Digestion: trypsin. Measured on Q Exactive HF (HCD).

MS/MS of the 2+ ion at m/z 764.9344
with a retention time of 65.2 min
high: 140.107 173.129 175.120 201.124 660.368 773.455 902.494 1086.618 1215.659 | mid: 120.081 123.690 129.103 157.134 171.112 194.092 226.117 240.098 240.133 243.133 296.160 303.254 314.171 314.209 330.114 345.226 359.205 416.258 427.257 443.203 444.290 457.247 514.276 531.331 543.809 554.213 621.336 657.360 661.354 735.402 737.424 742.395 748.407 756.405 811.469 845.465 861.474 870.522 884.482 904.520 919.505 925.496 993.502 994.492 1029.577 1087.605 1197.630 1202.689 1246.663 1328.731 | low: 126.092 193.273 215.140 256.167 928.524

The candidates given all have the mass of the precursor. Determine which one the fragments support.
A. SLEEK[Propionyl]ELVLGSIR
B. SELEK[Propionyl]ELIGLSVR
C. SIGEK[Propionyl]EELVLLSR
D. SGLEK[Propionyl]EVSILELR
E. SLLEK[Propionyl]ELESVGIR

Answer: E, SLLEK[Propionyl]ELESVGIR. Matched b and y ion counts: 4 for A, 2 for B, 3 for C, 2 for D and 15 for E.

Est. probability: 0.90
Explained peaks: 171.112: internal GI; 173.129: a(2); 175.120: y(1); 201.124: b(2); 215.140: internal LE-CO; 243.133: internal LE; 296.160: internal EK[Propionyl]-H2O; 314.171: internal EK[Propionyl]; 314.209: b(3); 345.226: y(3); 427.257: internal LEK[Propionyl]; 444.290: y(4); 531.331: y(5); 543.809: y(9)²⁺; 621.336: b(11)²⁺; 660.368: y(6); 756.405: b(6); 773.455: y(7); 884.482: y(8)-H2O; 902.494: y(8); 1086.618: y(9); 1197.630: y(10)-H2O; 1215.659: y(10); 1328.731: y(11)